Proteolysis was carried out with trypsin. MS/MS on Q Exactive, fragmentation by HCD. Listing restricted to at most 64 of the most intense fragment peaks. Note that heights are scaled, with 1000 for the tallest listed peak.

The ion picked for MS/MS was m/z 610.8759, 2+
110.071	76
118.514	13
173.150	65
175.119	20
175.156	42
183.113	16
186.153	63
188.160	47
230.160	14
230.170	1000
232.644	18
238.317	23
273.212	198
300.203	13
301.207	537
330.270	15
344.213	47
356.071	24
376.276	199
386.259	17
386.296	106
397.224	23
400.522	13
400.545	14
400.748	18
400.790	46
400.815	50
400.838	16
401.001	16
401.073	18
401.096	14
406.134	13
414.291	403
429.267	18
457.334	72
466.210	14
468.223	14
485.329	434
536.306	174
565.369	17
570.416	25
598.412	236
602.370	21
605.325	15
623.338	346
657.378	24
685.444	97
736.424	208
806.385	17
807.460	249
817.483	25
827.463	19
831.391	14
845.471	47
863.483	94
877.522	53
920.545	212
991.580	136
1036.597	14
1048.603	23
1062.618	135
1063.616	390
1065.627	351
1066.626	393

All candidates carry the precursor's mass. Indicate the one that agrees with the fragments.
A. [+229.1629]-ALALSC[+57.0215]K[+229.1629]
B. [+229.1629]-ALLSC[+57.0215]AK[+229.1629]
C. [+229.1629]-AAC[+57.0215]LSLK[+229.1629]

Option A, [+229.1629]-ALALSC[+57.0215]K[+229.1629].

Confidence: 99%
Fragment assignments:
230.170 → tag ion
273.212 → a1
301.207 → b1
376.276 → y1
386.296 → a2
414.291 → b2
457.334 → a3
485.329 → b3
536.306 → y2
570.416 → a4
598.412 → b4
605.325 → y3-18
623.338 → y3
685.444 → b5
736.424 → y4
807.460 → y5
817.483 → a6
827.463 → b6-18
845.471 → b6
920.545 → y6